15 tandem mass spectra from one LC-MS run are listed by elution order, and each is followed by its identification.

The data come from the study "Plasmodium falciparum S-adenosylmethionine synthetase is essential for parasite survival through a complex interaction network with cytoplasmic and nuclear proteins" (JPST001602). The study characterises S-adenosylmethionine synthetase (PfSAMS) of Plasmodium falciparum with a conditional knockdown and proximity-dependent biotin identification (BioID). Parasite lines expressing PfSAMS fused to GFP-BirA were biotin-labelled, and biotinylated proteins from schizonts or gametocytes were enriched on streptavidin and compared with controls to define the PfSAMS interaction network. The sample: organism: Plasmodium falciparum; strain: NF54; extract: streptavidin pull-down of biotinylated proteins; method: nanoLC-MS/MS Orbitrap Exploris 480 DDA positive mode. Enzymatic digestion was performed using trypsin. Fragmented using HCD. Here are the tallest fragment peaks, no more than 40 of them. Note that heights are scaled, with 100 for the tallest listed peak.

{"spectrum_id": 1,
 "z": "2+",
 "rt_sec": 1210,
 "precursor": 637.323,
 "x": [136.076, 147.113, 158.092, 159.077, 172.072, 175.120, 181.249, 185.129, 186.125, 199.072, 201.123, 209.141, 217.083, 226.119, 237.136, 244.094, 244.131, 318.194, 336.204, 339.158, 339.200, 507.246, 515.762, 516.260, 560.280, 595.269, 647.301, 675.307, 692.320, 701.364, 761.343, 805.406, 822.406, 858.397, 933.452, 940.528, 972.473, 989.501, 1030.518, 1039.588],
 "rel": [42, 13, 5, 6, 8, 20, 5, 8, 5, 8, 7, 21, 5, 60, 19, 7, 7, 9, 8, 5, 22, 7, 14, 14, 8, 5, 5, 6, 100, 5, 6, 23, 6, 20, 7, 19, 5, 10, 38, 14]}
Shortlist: {"DKPQLPPYC[Carbamidomethyl]R": "99%"}
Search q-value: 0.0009 | Stretches of unproven order: D1-K2, P3-Q4, P7-C9
Labelled peaks:
136.076  immonium Y
158.092  y1-NH3
175.120  y1
226.119  b2-H2O
244.131  b2
507.246  y8-NH3++
515.762  y8++
516.260  y8++ isotope
595.269  y4
692.320  y5
805.406  y6
1030.518  y8

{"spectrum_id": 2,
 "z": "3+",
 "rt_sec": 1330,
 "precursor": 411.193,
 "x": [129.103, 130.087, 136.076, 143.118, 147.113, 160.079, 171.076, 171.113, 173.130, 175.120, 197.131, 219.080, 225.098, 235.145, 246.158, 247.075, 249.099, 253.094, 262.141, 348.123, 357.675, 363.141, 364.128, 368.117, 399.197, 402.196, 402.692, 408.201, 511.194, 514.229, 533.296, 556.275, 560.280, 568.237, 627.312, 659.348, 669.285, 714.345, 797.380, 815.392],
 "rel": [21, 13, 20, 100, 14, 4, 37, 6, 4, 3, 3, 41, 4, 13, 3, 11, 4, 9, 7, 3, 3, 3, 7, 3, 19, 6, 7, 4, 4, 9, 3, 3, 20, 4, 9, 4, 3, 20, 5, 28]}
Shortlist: {"GIDMTSLDHDK": "99%"}
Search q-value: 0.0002 | Stretches of unproven order: G1-I2, D3-M4
Labelled peaks:
129.103  y1-H2O
130.087  y1-NH3
143.118  a2
147.113  y1
171.113  b2
219.080  int(DM-CO)
225.098  int(DH-CO)
247.075  int(DM)
253.094  int(DH)
262.141  y2
348.123  int(DMT)
357.675  y6++
399.197  y3
408.201  y7++
514.229  y4
627.312  y5
714.345  y6
797.380  y7-H2O
815.392  y7

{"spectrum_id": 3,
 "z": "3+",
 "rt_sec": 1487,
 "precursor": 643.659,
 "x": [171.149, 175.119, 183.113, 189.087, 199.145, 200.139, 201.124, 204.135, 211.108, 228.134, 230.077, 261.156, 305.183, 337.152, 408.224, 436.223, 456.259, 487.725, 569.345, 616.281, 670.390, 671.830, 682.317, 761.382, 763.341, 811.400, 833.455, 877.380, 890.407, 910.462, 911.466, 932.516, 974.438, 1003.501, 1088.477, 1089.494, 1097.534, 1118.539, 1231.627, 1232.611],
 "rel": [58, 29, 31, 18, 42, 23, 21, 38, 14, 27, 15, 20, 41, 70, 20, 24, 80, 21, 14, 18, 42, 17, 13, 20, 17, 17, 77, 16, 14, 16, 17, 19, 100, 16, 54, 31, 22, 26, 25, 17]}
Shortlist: {"INNDLQLDLENEKNEK": "90%"}
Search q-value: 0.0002 | Stretches of unproven order: I1-N2, N3-Q6, N11-K16
Labelled peaks:
200.139  a2
211.108  b2-NH3
228.134  b2
671.830  y11-NH3++
761.382  y6
890.407  y7
1003.501  y8
1118.539  y9
1231.627  y10

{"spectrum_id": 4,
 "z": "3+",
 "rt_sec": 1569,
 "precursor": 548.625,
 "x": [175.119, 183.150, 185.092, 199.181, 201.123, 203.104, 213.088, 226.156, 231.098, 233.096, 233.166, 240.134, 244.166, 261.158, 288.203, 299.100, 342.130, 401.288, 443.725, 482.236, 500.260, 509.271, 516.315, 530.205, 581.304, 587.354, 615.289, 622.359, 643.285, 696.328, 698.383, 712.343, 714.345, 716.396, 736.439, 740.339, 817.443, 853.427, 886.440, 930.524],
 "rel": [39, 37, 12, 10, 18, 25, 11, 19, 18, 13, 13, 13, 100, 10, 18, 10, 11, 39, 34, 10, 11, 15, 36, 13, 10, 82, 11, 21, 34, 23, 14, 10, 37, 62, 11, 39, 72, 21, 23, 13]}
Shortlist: {"EKQNVDITEADIIR": "99%"}
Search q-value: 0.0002 | Stretches of unproven order: E1-D6
Labelled peaks:
175.119  y1
185.092  b3-NH3++
203.104  int(TE-CO)
213.088  int(TE-H2O)
231.098  int(TE)
240.134  b2-H2O
288.203  y2
401.288  y3
482.236  b4-H2O
516.315  y4
581.304  b5-H2O
587.354  y5
696.328  b6-H2O
698.383  y6-H2O
714.345  b6
716.396  y6
817.443  y7
930.524  y8

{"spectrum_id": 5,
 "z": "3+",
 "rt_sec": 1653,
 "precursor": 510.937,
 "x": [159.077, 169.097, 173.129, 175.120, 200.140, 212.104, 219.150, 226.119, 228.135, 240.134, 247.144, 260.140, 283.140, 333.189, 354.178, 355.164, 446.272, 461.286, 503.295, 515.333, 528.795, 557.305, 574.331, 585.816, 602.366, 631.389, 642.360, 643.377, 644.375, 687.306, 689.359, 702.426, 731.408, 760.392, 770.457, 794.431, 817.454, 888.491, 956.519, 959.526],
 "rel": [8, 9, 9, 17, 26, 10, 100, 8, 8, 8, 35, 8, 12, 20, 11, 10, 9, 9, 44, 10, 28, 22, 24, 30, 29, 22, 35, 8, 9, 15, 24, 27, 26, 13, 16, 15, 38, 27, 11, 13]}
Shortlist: {"LHGDTYLSENLIR": "90%"}
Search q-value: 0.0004 | Stretches of unproven order: L1-D4, T5-Y6, N10-I12
Labelled peaks:
175.120  y1
212.104  b4++
515.333  y4
644.375  y5
687.306  b6
731.408  y6
Apparently also in the isolation window: FVLGGPAADAGLTGRK [z=3] - b2 247.144, y4 461.286, y6 631.389, b7 642.360, y7 702.426, y8 817.454, y9 888.491, y10 959.526

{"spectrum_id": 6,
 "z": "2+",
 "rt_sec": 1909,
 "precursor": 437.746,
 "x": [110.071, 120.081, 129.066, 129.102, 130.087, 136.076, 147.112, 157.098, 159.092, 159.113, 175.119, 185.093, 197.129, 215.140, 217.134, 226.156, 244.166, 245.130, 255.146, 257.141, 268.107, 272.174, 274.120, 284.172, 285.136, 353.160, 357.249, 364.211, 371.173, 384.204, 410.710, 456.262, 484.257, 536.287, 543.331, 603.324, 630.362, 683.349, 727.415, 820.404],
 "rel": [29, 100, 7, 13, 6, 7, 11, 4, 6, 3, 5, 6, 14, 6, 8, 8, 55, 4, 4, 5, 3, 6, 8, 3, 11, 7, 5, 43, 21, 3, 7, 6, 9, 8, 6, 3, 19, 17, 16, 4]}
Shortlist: {"FPSWIPK": "99%"}
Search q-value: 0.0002 | Stretches of unproven order: none
Labelled peaks:
120.081  immonium F
129.102  y1-H2O
130.087  y1-NH3
147.112  y1
157.098  int(PS-CO)
159.092  immonium W
185.093  int(PS)
217.134  a2
226.156  y2-H2O
244.166  y2
245.130  b2
274.120  int(SW)
353.160  int(PSW-H2O)
357.249  y3
364.211  y6++
371.173  int(PSW)
484.257  int(PSWI)
543.331  y4
630.362  y5
727.415  y6

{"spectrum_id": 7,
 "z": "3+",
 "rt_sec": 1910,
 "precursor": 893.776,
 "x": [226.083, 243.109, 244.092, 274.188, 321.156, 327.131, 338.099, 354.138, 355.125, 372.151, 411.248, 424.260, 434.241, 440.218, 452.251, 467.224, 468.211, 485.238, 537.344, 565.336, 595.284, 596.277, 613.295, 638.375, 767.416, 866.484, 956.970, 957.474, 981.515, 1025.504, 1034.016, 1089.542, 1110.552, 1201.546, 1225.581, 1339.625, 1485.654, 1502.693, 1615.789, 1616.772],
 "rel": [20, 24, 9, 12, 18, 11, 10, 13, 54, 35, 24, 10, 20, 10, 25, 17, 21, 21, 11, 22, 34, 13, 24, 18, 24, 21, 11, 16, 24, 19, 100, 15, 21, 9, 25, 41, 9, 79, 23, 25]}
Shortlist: {"QNELQPGPSLIYNDEDVENLHVR": "99%"}
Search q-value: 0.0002 | Stretches of unproven order: Q1-N2, P6-G7, P8-L10, N19-L20, V22-R23
Labelled peaks:
226.083  b2-NH3
243.109  b2
244.092  int(NE)
274.188  y2
354.138  b3-H2O
355.125  b3-NH3
372.151  b3
411.248  y3
452.251  int(PGPSL)
467.224  b4-H2O
468.211  b4-NH3
485.238  b4
565.336  int(PGPSLI)
595.284  b5-H2O
596.277  b5-NH3
613.295  b5
638.375  y5
767.416  y6
866.484  y7
956.970  y16++
957.474  y16++ isotope
981.515  y8
1025.504  y18-NH3++
1034.016  y18++
1089.542  y19-NH3++
1110.552  y9
1225.581  y10
1339.625  y11
1485.654  y12-NH3
1502.693  y12
1615.789  y13

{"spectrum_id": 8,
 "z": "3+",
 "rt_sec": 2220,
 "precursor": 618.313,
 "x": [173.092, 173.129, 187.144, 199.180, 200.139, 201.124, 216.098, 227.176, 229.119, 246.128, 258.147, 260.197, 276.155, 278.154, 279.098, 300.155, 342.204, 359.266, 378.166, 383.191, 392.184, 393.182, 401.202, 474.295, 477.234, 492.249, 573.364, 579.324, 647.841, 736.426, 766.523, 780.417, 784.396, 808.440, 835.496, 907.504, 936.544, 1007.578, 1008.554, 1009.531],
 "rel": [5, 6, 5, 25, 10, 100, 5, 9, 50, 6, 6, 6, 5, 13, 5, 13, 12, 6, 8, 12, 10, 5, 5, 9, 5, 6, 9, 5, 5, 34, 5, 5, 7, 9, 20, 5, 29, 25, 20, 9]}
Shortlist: {"DGIC[Carbamidomethyl]LGEDKFLIVDMK": "90%"}
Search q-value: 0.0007 | Stretches of unproven order: D1-I3, C4-L5, G6-I12, M15-K16
Labelled peaks:
258.147  a3
278.154  y2
393.182  y3
492.249  y4
647.841  y11++
784.396  y13++
Apparently also in the isolation window: DLATVYVDVLK [z=2] - b2 229.119, y2 260.197, b3 300.155, y3 359.266, b4 401.202, y4 474.295, y5 573.364, y6 736.426, y7 835.496, y8 936.544, y9 1007.578

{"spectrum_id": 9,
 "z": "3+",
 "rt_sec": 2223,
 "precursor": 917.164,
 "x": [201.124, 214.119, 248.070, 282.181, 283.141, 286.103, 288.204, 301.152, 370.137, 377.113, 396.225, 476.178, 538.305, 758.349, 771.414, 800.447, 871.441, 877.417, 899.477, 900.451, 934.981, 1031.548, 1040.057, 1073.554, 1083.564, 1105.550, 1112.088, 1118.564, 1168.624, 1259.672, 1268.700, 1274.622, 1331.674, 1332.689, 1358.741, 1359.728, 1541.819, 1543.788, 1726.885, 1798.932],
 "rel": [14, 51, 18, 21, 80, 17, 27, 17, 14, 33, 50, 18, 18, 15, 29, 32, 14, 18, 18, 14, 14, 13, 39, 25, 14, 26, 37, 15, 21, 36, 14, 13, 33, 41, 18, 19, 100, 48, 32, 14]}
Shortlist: {"NVSIIGSPLAAGQPLGGVQLAC[Carbamidomethyl]DDLRK": "99%"}
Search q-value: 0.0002 | Stretches of unproven order: N1-V2, P8-L9, G12-Q13, P14-L15, G16-V18, Q19-L20, A21-K27
Labelled peaks:
201.124  int(SI)
214.119  b2
282.181  int(PLA)
283.141  b3-H2O
301.152  b3
396.225  b4-H2O
771.414  y14++
877.417  y7
899.477  y17++
934.981  y18++
1031.548  y20-NH3++
1040.057  y20++
1083.564  y21++
1112.088  y22++
1118.564  y9
1168.624  y23++
1259.672  y25-H2O++
1268.700  y25++
1331.674  y12
1332.689  y12 isotope
1541.819  y14
1726.885  y16

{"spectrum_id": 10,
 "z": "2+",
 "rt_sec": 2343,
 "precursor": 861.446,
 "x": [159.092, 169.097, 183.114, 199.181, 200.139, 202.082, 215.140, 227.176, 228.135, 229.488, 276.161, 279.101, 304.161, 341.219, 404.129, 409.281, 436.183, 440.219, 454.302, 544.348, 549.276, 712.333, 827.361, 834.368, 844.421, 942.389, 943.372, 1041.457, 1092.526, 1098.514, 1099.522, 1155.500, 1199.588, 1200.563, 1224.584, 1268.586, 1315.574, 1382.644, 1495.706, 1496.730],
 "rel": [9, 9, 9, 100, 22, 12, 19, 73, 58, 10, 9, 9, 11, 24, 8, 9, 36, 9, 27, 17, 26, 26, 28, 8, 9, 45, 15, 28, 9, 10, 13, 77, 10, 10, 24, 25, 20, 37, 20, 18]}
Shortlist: {"LIININVDDYLC[Carbamidomethyl]EK": "99%"}
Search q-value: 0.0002 | Stretches of unproven order: C12-K14
Labelled peaks:
199.181  a2
200.139  int(IN-CO)
227.176  b2
228.135  int(IN)
341.219  int(IIN)
436.183  y3
454.302  b4
549.276  y4
712.333  y5
827.361  y6
942.389  y7
1041.457  y8
1155.500  y9
1268.586  y10
1382.644  y11
1495.706  y12

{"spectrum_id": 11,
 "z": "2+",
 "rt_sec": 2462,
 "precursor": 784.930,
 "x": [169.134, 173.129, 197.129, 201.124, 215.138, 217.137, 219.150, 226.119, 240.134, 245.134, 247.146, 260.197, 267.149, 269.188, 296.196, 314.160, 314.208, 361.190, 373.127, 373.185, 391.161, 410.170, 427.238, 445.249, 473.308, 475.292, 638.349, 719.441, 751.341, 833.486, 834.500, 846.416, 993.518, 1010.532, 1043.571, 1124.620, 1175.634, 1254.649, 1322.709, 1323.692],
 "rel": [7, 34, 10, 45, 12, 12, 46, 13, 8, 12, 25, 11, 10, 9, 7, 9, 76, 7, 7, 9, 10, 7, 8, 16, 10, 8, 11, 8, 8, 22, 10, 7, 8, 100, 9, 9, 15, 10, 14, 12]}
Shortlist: {"VFFDQVNFVNVIK": "99%"}
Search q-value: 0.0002 | Stretches of unproven order: V1-F2, D4-V6, F8-V9, N10-V11, I12-K13
Labelled peaks:
219.150  a2
247.146  b2
260.197  y2
391.161  int(FDQ)
410.170  int(FFD)
473.308  y4
719.441  y6
833.486  y7
1175.634  y10
1322.709  y11

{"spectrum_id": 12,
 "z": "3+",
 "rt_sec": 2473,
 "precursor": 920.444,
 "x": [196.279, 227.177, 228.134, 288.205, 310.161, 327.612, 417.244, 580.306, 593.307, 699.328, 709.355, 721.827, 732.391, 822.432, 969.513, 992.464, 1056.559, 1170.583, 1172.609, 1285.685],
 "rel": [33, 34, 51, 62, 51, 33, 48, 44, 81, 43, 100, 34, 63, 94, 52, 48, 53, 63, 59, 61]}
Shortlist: {"KDDFLLNLEENEENSFLEYEIR": "90%"}
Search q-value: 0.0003 | Stretches of unproven order: K1-L5, N7-E13, N14-S15, I21-R22
Labelled peaks:
227.177  int(LL)
228.134  int(LN)
288.205  y2
310.161  b5++
417.244  y3
580.306  y4
709.355  y5
732.391  b6
822.432  y6
969.513  y7
1170.583  y9

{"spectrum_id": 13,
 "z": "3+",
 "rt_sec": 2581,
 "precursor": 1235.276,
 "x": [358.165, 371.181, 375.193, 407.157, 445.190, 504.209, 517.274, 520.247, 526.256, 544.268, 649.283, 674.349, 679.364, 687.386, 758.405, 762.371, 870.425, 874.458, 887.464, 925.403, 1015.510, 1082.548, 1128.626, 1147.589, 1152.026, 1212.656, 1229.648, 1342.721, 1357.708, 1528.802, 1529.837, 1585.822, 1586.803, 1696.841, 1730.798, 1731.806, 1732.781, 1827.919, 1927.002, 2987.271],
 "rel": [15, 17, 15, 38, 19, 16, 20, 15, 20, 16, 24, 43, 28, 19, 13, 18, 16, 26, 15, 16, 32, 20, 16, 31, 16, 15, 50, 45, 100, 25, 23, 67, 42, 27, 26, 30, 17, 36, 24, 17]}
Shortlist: {"DYQLEIVENEHVNFPYENIPIC[Carbamidomethyl]ISIGEINNK": "90%"}
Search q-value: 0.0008 | Stretches of unproven order: D1-Q3, V7-F14, P15-I19, P20-I21, C22-I23, S24-I25, G26-I28, N29-K31
Labelled peaks:
358.165  y3-NH3
375.193  y3
407.157  b3
504.209  int(PYEN)
520.247  b4
649.283  b5
674.349  y6
679.364  y12++
762.371  b6
874.458  y8
1147.589  y10
1357.708  y12
1696.841  y15-NH3
1730.798  b14
1731.806  b14 isotope
Apparently also in the isolation window: VEESVVNQGWITLQEAGINLDR [z=2] - b4 445.190, y4 517.274, y8 887.464, y11 1229.648, y17 1927.002

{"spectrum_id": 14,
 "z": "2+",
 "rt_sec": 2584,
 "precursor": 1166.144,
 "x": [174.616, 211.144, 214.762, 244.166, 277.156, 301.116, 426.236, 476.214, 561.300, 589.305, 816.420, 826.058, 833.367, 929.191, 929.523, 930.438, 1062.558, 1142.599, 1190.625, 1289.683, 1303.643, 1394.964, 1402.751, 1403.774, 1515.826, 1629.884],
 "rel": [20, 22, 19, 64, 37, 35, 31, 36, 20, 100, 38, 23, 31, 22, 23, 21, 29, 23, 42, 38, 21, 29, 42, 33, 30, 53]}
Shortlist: {"LPTNYINLLVQNTYVNNLPK": "99%"}
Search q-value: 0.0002 | Stretches of unproven order: L1-P2, T3-N4, N12-L18, P19-K20
Labelled peaks:
211.144  b2
244.166  y2
277.156  int(YI)
426.236  b4
476.214  int(PTNY)
561.300  a5
589.305  b5
816.420  b7
929.523  b8
1062.558  y9
1190.625  y10
1289.683  y11
1402.751  y12
1515.826  y13
1629.884  y14

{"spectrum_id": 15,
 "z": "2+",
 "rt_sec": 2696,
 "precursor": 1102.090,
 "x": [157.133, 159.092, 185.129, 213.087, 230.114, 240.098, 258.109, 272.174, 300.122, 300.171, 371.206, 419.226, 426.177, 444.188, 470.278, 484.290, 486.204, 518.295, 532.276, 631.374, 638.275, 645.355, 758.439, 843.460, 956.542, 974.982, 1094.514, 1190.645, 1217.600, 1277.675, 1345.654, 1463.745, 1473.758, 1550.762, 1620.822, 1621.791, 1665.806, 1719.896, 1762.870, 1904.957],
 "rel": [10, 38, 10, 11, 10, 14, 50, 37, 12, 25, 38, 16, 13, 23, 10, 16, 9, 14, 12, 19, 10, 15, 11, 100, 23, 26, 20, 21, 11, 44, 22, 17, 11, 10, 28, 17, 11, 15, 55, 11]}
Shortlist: {"WIALVFQEDTEILLQEQK": "90%"}
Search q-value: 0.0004 | Stretches of unproven order: W1-I2, Q7-I12, Q15-K18
Labelled peaks:
159.092  immonium W
272.174  a2
300.171  b2
371.206  b3
484.290  b4
532.276  y4
645.355  y5
758.439  y6
1473.758  y12
1620.822  y13
1719.896  y14